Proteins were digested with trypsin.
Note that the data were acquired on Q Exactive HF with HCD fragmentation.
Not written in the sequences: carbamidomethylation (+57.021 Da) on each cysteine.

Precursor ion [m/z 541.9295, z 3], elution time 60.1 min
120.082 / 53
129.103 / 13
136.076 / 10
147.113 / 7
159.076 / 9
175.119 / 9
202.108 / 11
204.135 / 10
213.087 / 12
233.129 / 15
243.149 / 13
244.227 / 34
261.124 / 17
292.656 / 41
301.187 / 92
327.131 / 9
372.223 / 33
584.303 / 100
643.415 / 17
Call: DAPYFGFEIPDAPGK
P(correct): 90%
PTMs: none
Elemental formula: C77H106N16O23
Precursor error: +3.1 ppm
Explained intensity: 82%
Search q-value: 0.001
Precursor neutral mass: 1622.767 Da
Residues the ladder does not order: D1-I9, P10-D11
Annotated peaks: 120.082 = F immonium | 129.103 = y(1)-H2O | 136.076 = Y immonium | 147.113 = y(1) | 159.076 = a(2) | 204.135 = y(2) | 213.087 = int. PD | 233.129 = int. PY-CO | 261.124 = int. PY | 292.656 = y(6)++ | 301.187 = y(3) | 372.223 = y(4) | 584.303 = y(6)